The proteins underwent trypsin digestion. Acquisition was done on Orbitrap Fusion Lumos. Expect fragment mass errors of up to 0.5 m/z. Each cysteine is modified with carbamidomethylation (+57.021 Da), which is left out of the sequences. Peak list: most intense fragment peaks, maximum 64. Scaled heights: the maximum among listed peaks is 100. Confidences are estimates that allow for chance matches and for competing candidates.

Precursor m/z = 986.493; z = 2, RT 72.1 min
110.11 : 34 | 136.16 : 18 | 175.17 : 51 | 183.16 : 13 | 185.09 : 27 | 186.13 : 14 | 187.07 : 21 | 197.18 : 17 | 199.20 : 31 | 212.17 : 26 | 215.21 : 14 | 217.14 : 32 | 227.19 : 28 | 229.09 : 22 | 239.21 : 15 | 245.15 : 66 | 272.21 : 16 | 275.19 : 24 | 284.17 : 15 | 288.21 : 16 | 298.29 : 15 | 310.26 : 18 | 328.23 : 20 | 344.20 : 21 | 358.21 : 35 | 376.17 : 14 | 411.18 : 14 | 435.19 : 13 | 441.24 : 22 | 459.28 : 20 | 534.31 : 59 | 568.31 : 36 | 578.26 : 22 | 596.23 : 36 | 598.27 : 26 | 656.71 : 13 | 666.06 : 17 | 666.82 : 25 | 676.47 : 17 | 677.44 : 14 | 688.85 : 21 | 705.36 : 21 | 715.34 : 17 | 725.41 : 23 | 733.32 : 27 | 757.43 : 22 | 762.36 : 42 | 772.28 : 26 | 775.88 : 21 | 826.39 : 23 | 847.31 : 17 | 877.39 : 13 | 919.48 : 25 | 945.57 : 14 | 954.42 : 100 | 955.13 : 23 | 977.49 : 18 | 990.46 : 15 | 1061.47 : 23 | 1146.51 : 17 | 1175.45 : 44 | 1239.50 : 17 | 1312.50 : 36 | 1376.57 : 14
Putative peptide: PFITHHNALDLDM[Oxidation]YLR
Est. probability: 0.99
Chemical formula: C89H134N24O25S
Calculated monoisotopic mass: 1970.9673 Da
Cleavages seen: 10 of 15
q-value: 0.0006
Precursor neutral mass: 1970.971 Da
Stretches of unproven order: P1-F2, A8-D10, L11-D12, M13-Y14
Assigned peaks:
245.15,b2
175.17,y1
596.23,b5
568.31,a5
358.21,b3
110.11,Imm-H
217.14,a2
227.19,b2-H2O
733.32,b6
598.27,y4
826.39,y6
578.26,b5-H2O
757.43,y12^2
441.24,b4-H2O
705.36,a6
688.85,y11^2
459.28,b4
977.49,precursor-H2O^2
136.16,Imm-Y
715.34,b6-H2O
1239.50,y10
847.31,b7
1146.51,b10
288.21,y2
1376.57,y11